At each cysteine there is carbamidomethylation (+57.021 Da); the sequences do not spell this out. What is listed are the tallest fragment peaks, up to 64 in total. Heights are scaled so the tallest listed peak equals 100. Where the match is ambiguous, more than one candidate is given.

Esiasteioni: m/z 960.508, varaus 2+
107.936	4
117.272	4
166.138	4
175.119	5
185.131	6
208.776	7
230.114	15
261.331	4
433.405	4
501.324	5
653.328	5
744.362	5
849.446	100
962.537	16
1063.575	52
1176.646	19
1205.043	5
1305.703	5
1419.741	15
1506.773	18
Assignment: LATQSNEITIPVTFE[Methyl]SR
How sure: probable, 85%
Not ruled out: nothing close
Modifications: methylation on E15 | Formula: C84H138N22O29 | Share of listed intensity explained: 88% | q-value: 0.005 | From protein: Heat shock protein beta-1 (HSPB1, P04792) | Location: 172-188 | Protein's organism: Homo sapiens | Order not shown by the fragments: L1-A2, T3-Q4, P11-V12, T13-S16
Matched peaks:
  175.119 y1
  653.328 y5
  849.446 y7
  962.537 y8
  1063.575 y9
  1176.646 y10
  1305.703 y11
  1419.741 y12
  1506.773 y13
  185.131 b2
  744.362 b7
  230.114 TQ internal

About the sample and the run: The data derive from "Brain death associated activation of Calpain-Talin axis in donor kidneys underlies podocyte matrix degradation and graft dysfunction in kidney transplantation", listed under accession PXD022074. Sample origin: Homo sapiens. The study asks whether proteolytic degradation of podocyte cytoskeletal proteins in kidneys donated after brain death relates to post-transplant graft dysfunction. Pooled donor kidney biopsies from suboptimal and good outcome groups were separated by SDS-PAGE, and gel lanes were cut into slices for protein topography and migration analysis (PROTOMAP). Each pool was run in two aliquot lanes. Experimental condition: run type: fraction series; material: kidney cortex biopsy, pooled; fraction: gel slice 19. The peptides come from proteins digested with trypsin. Spectra from Q Exactive HF.